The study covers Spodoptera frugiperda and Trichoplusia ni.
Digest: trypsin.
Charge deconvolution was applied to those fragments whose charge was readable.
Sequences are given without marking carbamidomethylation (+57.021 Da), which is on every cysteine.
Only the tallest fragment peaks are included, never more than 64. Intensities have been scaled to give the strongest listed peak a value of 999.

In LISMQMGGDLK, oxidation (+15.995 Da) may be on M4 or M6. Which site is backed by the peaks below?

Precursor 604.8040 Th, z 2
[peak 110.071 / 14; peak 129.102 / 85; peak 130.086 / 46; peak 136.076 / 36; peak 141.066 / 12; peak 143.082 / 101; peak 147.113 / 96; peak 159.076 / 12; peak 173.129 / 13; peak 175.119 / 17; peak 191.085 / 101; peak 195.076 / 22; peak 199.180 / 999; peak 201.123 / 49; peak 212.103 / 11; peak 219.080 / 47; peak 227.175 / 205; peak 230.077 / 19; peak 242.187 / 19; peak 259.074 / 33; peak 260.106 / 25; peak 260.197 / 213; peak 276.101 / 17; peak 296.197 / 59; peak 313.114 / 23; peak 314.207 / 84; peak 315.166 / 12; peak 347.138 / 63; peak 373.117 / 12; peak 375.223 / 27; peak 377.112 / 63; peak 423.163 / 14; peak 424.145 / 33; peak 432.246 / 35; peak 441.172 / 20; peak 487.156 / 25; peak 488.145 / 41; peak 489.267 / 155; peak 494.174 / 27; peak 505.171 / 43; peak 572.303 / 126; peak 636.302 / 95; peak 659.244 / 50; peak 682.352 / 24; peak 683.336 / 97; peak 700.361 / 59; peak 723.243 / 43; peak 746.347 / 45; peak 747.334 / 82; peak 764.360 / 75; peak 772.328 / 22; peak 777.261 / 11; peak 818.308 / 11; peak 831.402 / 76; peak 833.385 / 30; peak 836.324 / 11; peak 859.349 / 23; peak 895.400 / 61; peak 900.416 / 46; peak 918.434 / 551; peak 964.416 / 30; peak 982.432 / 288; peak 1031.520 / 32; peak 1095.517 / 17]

Ion(s) y6 at 636.302 and y7 at 764.360: match for M6, no match for M4. Site: M6. Peptide: LISMQM(+15.99)GGDLK.

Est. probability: 99%
Fragment assignments:
- 129.102: y1-H2O
- 130.086: y1-NH3
- 147.113: y1
- 173.129: internal IS-CO
- 191.085: internal SM-CO
- 199.180: a2
- 201.123: internal IS
- 219.080: internal SM
- 227.175: b2
- 230.077: internal GGD
- 242.187: y2-H2O
- 260.106: internal MQ
- 260.197: y2
- 276.101: internal QM(+15.99)
- 296.197: b3-H2O
- 314.207: b3
- 347.138: internal SMQ
- 375.223: y3
- 377.112: internal M(+15.99)GGD
- 432.246: y4
- 489.267: y5
- 494.174: internal SMQM(+15.99)
- 572.303: y6-CH4SO
- 636.302: y6
- 700.361: y7-CH4SO
- 746.347: y7-H2O
- 747.334: y7-NH3
- 764.360: y7
- 831.402: y8-CH4SO
- 895.400: y8
- 918.434: y9-CH4SO
- 964.416: y9-H2O
- 982.432: y9
- 1031.520: y10-CH4SO
- 1095.517: y10